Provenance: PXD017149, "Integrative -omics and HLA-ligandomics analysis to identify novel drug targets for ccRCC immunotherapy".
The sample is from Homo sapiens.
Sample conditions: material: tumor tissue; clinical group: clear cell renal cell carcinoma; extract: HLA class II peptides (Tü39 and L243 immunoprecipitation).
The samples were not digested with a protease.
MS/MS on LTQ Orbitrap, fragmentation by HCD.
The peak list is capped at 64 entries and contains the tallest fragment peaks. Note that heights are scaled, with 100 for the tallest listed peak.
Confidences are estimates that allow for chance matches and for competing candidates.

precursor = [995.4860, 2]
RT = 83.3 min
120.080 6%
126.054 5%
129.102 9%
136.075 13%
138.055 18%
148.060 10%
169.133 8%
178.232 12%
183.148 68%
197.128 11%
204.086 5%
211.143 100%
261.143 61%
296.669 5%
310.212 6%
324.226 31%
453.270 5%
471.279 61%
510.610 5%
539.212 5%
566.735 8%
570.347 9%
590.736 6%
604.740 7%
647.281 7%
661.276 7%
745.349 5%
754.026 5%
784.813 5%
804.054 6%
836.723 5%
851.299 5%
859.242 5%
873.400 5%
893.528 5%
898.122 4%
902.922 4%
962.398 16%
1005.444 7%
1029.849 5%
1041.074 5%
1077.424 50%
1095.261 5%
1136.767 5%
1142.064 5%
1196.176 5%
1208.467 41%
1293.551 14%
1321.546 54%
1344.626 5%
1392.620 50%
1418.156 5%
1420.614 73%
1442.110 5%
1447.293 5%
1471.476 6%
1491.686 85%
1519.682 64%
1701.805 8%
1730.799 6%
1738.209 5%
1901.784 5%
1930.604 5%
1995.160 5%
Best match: SGGYYRYDDMLVVPIIE (confidence 0.99)
Formula: C91H136N20O28S | Explained intensity: 79% | Cleavages seen: 8 of 16 | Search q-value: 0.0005 | Stretches of unproven order: S1-D8, P14-I15
Marked peaks: Imm-Y 136.075 | y1 148.060 | int. VP-CO 169.133 | int. PI-CO 183.148 | int. VP 197.128 | int. PI 211.143 | y2 261.143 | int. VPI 310.212 | int. PII 324.226 | y4-H2O 453.270 | y4 471.279 | b9++ 539.212 | y5 570.347 | b10++ 604.740 | b11++ 661.276 | b8 962.398 | b9 1077.424 | b10 1208.467 | a11 1293.551 | b11 1321.546 | a12 1392.620 | b12 1420.614 | a13 1491.686 | b13 1519.682